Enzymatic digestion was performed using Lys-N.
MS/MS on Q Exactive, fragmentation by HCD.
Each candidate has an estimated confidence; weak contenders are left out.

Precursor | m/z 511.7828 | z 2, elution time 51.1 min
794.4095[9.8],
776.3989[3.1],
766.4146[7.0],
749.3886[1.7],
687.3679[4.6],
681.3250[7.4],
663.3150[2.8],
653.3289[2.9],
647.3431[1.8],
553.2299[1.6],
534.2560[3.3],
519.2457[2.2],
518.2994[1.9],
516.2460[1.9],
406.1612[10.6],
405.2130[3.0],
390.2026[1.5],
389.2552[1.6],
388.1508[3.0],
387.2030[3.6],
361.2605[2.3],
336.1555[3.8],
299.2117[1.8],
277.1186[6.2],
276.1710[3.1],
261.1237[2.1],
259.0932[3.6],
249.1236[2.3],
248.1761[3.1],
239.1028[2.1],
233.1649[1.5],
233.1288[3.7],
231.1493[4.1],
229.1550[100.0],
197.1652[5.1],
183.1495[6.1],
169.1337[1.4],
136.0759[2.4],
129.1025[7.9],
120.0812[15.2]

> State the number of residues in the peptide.
Residue count: 8.

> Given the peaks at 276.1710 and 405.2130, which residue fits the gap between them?
A gap of 129.0420 fits glutamate (E), residue mass 129.0426.

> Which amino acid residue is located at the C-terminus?
Leucine or isoleucine, symbol L/I.

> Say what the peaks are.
[(229.1550, "y2"), (276.1710, "b2"), (405.2130, "b3"), (534.2560, "b4"), (681.3250, "b5"), (794.4095, "b6"), (387.2030, "b3-H2O"), (516.2460, "b4-H2O"), (663.3150, "b5-H2O"), (776.3989, "b6-H2O"), (248.1761, "a2"), (653.3289, "a5"), (766.4146, "a6"), (249.1236, "int(FE-CO)"), (259.0932, "int(EE)"), (277.1186, "int(FE)"), (388.1508, "int(FEE-H2O)"), (390.2026, "int(EFL)"), (406.1612, "int(FEE)"), (519.2457, "int(EEFL)"), (553.2299, "int(FEEF)"), (120.0812, "imm(F)")]

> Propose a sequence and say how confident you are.
KFEEFLPI - almost certain

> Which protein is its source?
EF-hand domain-containing protein (BOX15_Mlig029894g3, A0A267GMP6), residues 113 to 120 (not unique: other genes encoding it, 3).